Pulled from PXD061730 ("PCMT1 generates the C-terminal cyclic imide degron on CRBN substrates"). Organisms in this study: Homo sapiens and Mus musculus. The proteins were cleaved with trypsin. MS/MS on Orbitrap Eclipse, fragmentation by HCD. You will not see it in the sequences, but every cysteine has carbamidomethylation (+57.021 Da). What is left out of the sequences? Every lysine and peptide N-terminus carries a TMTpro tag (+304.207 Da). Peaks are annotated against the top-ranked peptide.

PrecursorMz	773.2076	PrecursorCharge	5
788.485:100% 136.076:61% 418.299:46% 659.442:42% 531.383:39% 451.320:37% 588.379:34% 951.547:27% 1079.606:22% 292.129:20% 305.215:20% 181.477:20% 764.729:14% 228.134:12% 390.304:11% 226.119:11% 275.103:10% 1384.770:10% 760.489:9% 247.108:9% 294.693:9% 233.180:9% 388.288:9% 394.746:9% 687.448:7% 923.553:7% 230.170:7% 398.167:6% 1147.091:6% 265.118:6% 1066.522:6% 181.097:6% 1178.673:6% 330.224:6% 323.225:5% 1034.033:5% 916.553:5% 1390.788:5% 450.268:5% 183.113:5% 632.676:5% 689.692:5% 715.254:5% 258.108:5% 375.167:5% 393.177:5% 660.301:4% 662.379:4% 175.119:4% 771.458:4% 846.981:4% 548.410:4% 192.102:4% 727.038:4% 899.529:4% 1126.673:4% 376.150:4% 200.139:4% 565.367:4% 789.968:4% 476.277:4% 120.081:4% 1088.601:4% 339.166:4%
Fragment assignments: Y immonium = 136.076 | int. QV-CO = 200.139 | int. PQ = 226.119 | int. QV = 228.134 | int. YT-H2O = 247.108 | int. QE = 258.108 | int. YT = 265.118 | int. YQ = 292.129 | y2(2+) = 294.693 | intact tag = 305.215 | int. QYT-H2O = 375.167 | a1 = 390.304 | int. QYT = 393.177 | int. PQGD = 398.167 | b1 = 418.299 | y5-NH3(2+) = 450.268 | y1 = 451.320 | b2 = 531.383 | y2 = 588.379 | b3 = 659.442 | int. DGKG = 662.379 | y3 = 687.448 | y14(3+) = 689.692 | a4 = 760.489 | y16(3+) = 764.729 | b4-NH3 = 771.458 | b4 = 788.485 | y10(2+) = 846.981 | y5-NH3 = 899.529 | y5 = 916.553 | a5 = 923.553 | b5 = 951.547 | y14(2+) = 1034.033 | b6 = 1079.606 | y7 = 1088.601 | b7 = 1178.673
Top candidate: ILQEYQVQYTPQGDSDDGKGN[+0.9840]QTVHK, probability 0.70